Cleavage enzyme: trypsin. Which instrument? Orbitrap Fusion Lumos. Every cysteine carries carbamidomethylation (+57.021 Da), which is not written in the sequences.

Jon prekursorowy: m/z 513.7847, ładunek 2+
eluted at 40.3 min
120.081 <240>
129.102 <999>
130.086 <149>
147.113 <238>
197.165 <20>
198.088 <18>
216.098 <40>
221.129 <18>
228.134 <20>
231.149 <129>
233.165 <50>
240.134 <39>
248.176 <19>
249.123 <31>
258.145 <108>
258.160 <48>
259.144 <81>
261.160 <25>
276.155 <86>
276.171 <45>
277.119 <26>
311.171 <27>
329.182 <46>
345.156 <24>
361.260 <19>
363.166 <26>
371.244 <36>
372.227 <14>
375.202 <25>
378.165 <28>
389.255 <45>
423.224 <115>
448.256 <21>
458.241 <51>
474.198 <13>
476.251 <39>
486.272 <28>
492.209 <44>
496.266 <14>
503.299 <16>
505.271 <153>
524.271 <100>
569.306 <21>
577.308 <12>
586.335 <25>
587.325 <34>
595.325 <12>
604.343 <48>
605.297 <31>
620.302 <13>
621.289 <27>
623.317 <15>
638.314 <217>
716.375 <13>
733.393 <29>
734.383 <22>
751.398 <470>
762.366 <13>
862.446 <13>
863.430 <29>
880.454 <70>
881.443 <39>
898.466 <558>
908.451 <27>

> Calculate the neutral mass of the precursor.
1025.555 Da, obtained as 2 × (m/z − 1.00728).

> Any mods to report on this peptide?
No, there is none to report.

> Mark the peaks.
120.08: immonium F
129.10: y1-H2O
130.09: y1-NH3
147.11: y1
198.09: int NT-H2O
216.10: int NT
221.13: int TF-CO
228.13: int IN
233.17: int FI-CO
248.18: a2
249.12: int TF
258.15: y2-H2O
258.16: b2-H2O
259.14: b2-NH3
261.16: int FI
276.16: y2
276.17: b2
277.12: int FE
311.17: int INT-H2O
329.18: int INT
345.16: int NTF-H2O
361.26: a3
363.17: int NTF
371.24: b3-H2O
372.23: b3-NH3
375.20: int FIN
378.17: int TFE
389.26: b3
423.22: y3
476.25: int FINT
486.27: b4-NH3
492.21: int NTFE
503.30: b4
505.27: parent-NH3++
524.27: y4
586.34: b5-H2O
604.34: b5
620.30: y5-H2O
621.29: y5-NH3
638.31: y5
734.38: b6-NH3
751.40: y6
862.45: b7-H2O
863.43: b7-NH3
880.45: b7
881.44: y7-NH3
898.47: y7

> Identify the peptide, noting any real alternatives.
KFINTFEK - high, 99%

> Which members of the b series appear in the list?
b2, b3, b4, b5 and b7.

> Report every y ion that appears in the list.
y1, y2, y3, y4, y5, y6 and y7.

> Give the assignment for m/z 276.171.
At m/z 276.171: b2, corresponding to the first 2 residues (KF), charge 1+.

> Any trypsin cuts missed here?
Missed after K1; count 1.